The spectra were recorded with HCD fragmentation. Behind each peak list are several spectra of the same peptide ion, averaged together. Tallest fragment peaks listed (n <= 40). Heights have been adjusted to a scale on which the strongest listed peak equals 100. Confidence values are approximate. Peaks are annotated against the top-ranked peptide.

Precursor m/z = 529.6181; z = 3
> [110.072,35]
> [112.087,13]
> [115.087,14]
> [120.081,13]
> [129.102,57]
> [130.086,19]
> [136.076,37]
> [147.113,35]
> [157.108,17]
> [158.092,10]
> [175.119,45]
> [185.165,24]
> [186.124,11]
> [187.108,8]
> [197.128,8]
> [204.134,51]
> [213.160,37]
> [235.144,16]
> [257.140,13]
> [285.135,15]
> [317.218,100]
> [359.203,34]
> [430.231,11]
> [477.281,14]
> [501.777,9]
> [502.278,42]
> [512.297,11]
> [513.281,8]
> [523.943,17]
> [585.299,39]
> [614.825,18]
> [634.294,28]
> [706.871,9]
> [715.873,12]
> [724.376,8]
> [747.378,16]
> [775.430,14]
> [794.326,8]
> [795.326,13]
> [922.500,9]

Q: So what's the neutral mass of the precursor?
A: Multiplying (m/z − 1.00728) by 3 gives a neutral mass of 1585.832 Da.

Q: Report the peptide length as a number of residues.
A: The peptide is 13 residues long.

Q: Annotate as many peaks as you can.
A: 175.119 y1 +R, 359.203 y3 +PS, 585.299 y5 +PE, 477.281 y8 2+ +LVR, 715.873 y12 2+, 634.294 b5, 747.378 b6 +L, 501.777 b8 2+ +VR, 614.825 b10 2+ +PE, 706.871 b12 2+ +PS, 157.108 y1-H2O, 158.092 y1-NH3, 724.376 y6-NH3, 523.943 precursor-NH3 3+, 112.087 Imm-R-NH3, 136.076 Imm-Y

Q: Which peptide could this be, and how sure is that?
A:
  RQYGELVRPEPSR 0.99

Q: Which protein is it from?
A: ATP-dependent DNA helicase Rep (rep, P09980), residues 616 to 628.